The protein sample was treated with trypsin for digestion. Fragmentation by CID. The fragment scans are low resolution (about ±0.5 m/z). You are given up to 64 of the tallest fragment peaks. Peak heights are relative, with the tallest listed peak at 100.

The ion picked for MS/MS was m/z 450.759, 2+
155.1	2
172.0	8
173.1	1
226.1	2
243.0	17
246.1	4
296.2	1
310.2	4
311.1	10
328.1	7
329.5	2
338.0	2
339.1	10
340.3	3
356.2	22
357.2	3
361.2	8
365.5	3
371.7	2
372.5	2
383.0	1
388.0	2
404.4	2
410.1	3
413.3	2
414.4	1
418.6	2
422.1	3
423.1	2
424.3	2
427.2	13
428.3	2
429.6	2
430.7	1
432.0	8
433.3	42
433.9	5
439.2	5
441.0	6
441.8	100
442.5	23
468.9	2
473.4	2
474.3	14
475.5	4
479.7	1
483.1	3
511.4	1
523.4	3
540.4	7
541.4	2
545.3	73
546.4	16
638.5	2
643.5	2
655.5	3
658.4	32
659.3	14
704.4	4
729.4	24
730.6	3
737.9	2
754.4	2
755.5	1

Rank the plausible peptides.
GNAIALDVK 99%

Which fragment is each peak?
b2-NH3 at 155.1 | b2 at 172.0 | b3-NH3 at 226.1 | b3 at 243.0 | y2 at 246.1 | b4-NH3 at 339.1 | b4 at 356.2 | b4 M+1 at 357.2 | y3 at 361.2 | b5-NH3 at 410.1 | b5 at 427.2 | b5 M+1 at 428.3 | precursor-H2O++ at 441.8 | precursor-NH3++ at 442.5 | y4 at 474.3 | b6 at 540.4 | b6 M+1 at 541.4 | y5 at 545.3 | y5 M+1 at 546.4 | y6 at 658.4 | y6 M+1 at 659.3 | y7 at 729.4 | y7 M+1 at 730.6

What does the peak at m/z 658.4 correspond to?
m/z 658.4 is assigned as y6, that is, the last 6 residues (IALDVK), charge 1+.

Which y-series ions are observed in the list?
y2, y3, y4, y5, y6 and y7.